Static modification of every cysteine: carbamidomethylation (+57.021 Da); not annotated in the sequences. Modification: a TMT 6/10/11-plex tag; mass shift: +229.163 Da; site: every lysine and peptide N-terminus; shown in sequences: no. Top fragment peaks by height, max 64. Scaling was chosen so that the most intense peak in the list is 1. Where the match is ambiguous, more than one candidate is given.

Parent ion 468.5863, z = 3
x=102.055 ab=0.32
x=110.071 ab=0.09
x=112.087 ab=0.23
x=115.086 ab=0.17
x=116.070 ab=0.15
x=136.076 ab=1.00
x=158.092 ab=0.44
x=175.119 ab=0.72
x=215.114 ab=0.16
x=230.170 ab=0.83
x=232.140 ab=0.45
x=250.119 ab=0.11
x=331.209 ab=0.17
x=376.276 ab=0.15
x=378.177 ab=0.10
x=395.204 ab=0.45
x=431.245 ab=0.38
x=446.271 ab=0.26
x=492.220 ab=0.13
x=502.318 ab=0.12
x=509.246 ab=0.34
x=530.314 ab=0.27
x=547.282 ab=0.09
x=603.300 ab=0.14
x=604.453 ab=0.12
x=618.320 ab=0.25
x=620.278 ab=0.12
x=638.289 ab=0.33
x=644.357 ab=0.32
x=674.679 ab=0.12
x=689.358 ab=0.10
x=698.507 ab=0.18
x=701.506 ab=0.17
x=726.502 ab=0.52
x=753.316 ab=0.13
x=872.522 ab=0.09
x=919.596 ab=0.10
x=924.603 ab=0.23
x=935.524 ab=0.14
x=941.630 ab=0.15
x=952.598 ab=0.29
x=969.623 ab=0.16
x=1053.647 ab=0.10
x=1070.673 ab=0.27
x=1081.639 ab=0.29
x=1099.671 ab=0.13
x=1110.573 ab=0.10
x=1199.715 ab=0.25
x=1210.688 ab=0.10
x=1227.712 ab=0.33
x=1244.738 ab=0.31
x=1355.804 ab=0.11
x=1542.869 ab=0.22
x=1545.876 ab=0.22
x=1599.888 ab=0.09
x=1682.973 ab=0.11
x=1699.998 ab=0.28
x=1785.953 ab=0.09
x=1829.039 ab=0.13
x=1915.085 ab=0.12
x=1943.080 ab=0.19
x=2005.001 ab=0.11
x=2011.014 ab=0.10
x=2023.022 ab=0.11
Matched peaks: 175.119 [y1]; 446.271 [y4]; 618.320 [y6]; 689.358 [y7]; 431.245 [b3]; 530.314 [b4]; 644.357 [b5]; 158.092 [y1-NH3]; 502.318 [a4]; 112.087 [imm. R-NH3]; 230.170 [intact tag]
Interpretation: GSGVNAAGDGTIR (0.99)
Mods: only the fixed ones
Elemental formula: C54[13C]4H99N18[15N]O21
Theoretical neutral mass: 1402.7367 Da
Error: +0.2 ppm
Explained intensity: 27%
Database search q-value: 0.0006
From protein: Protein-glutamine gamma-glutamyltransferase K (TGM1, P22735)
Residues: 94-106
Organism: Homo sapiens
Neutral mass: 1402.737 Da
Order taken from the database: G1-G3, G8-D9, G10-I12

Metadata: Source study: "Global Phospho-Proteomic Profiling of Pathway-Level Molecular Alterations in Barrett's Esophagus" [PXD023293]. The specimen is from Homo sapiens. Recorded for this sample: material: esophageal biopsy; multiplexed: Barrett's esophagus, paired adjacent normal and non-Barrett's control biopsies. The protease used was trypsin. The instrument in this experiment was Q Exactive HF-X. Processing: isotope clusters collapsed and converted to charge 1; other peaks left as measured.